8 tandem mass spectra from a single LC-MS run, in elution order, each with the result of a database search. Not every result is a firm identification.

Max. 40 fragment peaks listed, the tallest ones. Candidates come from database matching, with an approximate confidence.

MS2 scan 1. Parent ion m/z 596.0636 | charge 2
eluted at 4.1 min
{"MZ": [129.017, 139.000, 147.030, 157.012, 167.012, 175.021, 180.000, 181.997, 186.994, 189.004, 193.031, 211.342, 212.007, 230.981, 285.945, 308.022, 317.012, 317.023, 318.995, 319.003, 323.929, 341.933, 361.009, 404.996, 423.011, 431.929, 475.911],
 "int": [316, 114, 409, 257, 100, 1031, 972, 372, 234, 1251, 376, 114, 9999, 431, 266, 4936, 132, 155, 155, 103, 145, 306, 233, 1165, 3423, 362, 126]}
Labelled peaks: no assignments
Proposed sequence: none found

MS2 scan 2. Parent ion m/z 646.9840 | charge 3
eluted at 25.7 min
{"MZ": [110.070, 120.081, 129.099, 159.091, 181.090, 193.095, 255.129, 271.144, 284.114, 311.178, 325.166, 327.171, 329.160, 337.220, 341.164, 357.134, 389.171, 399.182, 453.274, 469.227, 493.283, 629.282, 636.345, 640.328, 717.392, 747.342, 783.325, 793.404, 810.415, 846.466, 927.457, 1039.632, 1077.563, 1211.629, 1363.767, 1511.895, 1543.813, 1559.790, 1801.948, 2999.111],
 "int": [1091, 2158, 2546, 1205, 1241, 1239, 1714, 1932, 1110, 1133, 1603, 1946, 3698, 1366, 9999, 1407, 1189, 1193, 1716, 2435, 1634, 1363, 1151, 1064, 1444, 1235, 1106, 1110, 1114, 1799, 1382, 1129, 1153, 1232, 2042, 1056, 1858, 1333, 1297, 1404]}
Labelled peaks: no assignments
Proposed sequence: no peptide assigned

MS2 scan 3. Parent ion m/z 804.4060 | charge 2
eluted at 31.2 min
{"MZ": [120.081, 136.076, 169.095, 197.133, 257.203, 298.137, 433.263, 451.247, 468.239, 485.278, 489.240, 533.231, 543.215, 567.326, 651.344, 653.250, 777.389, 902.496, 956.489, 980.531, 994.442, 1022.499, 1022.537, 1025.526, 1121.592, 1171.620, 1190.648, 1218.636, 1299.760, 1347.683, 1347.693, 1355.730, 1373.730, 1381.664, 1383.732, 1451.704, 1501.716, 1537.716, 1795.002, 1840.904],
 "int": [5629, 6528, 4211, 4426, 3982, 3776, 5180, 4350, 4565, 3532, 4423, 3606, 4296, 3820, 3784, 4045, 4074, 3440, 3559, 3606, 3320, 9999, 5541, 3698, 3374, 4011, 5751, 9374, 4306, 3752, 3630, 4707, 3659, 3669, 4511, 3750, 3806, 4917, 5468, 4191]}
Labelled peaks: {"489.240": "y4", "777.389": "b6", "468.239": "b8++ +AS", "1022.499": "b9 +S", "1218.636": "b11 +PV", "1347.683": "b12 +E", "120.081": "imm(F)"}
Proposed sequence: TPFQFRASSPVEEL - 75%

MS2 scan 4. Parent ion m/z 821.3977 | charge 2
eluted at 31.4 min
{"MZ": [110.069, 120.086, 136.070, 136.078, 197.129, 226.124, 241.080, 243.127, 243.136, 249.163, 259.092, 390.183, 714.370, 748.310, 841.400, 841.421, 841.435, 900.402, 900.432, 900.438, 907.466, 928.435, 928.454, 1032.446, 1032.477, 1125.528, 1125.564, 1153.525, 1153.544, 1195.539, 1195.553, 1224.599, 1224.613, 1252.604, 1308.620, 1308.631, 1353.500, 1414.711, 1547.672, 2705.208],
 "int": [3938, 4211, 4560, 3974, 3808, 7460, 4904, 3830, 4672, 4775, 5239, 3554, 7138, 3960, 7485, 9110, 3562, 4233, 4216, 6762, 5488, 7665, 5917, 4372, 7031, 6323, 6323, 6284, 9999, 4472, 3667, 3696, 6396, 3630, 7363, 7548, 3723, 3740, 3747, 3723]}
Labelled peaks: {"390.183": "y3 +EEI", "714.370": "y7", "841.400": "b7", "928.435": "b8 +S", "1153.544": "b11 +PGA", "1252.604": "b12 +V", "243.136": "y2-H2O", "900.438": "a8", "1125.564": "a11", "1224.613": "a12", "226.124": "int. PGA"}
Proposed sequence: (+42.01)-ADWARAQSPGAVEEI - 90%
Modified residues: acetylation on the N-terminus
Chemical formula: C71H108N20O25
Bonds covered: 4 of 14
Order not fixed by the main ion series: A1-Q7, P9-A11, E13-I15

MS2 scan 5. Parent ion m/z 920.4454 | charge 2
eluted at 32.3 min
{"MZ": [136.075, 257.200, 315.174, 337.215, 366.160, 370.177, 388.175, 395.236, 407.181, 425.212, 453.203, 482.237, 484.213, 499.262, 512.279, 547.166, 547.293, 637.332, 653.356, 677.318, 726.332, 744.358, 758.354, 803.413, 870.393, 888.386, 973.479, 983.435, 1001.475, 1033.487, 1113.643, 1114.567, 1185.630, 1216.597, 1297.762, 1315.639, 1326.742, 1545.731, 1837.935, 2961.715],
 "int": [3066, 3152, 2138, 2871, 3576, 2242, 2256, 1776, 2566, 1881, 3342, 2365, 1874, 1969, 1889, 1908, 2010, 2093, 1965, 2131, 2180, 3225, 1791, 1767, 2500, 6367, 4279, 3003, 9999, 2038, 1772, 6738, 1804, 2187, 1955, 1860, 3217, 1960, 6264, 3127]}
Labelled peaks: no assignments
Proposed sequence: not identified

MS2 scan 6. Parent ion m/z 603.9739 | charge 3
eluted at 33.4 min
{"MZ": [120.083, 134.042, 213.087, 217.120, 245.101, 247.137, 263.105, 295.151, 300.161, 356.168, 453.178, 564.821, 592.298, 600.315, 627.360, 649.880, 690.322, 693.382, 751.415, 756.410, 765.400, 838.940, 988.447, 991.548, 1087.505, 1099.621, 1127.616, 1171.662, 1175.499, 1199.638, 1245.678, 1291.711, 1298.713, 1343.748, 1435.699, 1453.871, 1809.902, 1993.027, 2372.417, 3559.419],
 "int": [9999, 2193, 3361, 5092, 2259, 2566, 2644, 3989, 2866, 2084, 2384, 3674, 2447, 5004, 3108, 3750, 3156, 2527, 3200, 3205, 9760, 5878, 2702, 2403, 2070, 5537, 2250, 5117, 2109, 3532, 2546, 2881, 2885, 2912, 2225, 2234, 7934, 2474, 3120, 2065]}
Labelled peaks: {"134.042": "y1 +D", "564.821": "b11++", "1199.638": "b12 +A", "600.315": "b12++", "1298.713": "b13 +V", "649.880": "b13++", "693.382": "b14++ +S", "765.400": "b16++ +SG", "838.940": "b17++ +F", "263.105": "y2-H2O", "756.410": "b16-H2O++", "1171.662": "a12", "1809.902": "p", "120.083": "imm(F)"}
Proposed sequence: APDFSKLARAAAVSSGFD - 90%
Modified residues: none
Chemical formula: C80H124N22O26
Bonds covered: 6 of 17
Order not fixed by the main ion series: A1-A11, S15-G16

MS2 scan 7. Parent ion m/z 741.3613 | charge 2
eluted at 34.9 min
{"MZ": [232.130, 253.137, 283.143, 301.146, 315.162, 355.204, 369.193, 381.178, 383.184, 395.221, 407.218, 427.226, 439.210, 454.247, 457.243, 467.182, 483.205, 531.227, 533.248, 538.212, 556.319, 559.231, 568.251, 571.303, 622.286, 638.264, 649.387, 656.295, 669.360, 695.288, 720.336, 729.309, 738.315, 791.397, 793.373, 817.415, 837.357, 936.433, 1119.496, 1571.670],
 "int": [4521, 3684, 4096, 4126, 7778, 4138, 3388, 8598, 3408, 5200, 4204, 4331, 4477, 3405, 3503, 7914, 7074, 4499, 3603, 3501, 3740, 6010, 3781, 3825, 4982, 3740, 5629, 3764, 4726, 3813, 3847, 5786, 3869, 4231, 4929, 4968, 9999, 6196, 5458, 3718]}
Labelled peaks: {"232.130": "y2 +VN", "467.182": "b4", "695.288": "b6 +VE", "837.357": "b8 +AA", "936.433": "b9 +V", "1119.496": "b11-H2O"}
Proposed sequence: YSTDVEAAVNSLVN - 90%
Modified residues: none
Chemical formula: C63H100N16O25
Bonds covered: 5 of 13
Order not fixed by the main ion series: Y1-D4, V5-E6, N10-L12, V13-N14

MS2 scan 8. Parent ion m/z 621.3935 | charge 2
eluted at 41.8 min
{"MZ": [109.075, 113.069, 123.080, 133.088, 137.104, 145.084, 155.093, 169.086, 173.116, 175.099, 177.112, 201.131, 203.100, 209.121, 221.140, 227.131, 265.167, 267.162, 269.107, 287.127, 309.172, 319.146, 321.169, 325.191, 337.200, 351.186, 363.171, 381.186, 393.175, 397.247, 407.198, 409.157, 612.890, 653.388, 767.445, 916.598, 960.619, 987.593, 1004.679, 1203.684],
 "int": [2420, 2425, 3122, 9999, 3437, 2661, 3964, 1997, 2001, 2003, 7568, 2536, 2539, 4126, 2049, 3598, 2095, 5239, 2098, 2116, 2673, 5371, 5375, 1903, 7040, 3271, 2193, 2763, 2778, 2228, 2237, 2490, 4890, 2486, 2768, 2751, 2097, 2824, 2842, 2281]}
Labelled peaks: no assignments
Proposed sequence: unassigned

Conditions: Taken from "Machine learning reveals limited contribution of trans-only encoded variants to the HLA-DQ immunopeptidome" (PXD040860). Organism(s): Homo sapiens. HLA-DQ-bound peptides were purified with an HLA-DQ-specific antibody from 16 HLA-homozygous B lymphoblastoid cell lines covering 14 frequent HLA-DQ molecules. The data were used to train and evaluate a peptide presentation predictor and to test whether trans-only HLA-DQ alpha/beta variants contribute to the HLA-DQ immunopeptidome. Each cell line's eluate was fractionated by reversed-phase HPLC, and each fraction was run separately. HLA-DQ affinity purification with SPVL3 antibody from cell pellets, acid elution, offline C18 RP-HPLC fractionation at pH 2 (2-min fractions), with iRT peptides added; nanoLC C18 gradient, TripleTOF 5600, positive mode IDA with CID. Sample details: run type: fraction series; strain: IHW09043; material: HLA-homozygous B lymphoblastoid cells; medium: RPMI with 15% fetal bovine serum and sodium pyruvate; extract: HLA-DQ-bound peptides (SPVL3 antibody affinity eluate); fraction: RP-HPLC fraction 23. Note that the peptides were measured with no protease digestion. The mass spectrometer used for acquisition was TripleTOF 5600.